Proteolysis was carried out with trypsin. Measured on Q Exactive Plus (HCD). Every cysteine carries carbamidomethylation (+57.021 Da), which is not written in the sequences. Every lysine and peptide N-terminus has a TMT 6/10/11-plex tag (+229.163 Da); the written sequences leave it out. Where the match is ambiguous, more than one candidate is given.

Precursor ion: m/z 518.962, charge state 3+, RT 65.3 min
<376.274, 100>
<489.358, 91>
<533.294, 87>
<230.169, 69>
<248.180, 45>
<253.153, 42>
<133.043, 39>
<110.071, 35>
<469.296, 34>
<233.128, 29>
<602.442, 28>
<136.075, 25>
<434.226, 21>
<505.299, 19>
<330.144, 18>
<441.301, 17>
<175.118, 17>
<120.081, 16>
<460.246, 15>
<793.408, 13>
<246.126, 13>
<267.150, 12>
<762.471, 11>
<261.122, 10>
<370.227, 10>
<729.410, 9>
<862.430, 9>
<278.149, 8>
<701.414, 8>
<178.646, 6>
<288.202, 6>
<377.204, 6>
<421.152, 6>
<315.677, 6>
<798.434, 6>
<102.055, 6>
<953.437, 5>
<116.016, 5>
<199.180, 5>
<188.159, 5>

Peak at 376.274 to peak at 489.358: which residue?
The residue mass of leucine or isoleucine (L/I) is 113.084, which matches the gap of 113.084.

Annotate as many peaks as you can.
* 376.274 = y1+
* 489.358 = y2+
* 602.442 = y3+
* 762.471 = y4+
* 377.204 = b1+
* 434.226 = b2+
* 533.294 = b3+
* 793.408 = b5+
* 953.437 = b6+
* 370.227 = b2-CH4SO+
* 469.296 = b3-CH4SO+
* 729.410 = b5-CH4SO+
* 505.299 = a3+
* 233.128 = PY-CO internal
* 261.122 = PY internal
* 421.152 = PYC internal
* 133.043 = imm. C(cam)
* 136.075 = imm. Y
* 230.169 = whole tag

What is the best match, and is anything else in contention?
M(ox)GVPYCIIK
Posterior probability: 99%

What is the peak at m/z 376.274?
The peak at m/z 376.274 belongs to y1+, i.e. the last residue (K), charge 1+.

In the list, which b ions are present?
b1, b2, b3, b5 and b6.

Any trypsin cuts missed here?
No.

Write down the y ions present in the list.
y1, y2, y3 and y4.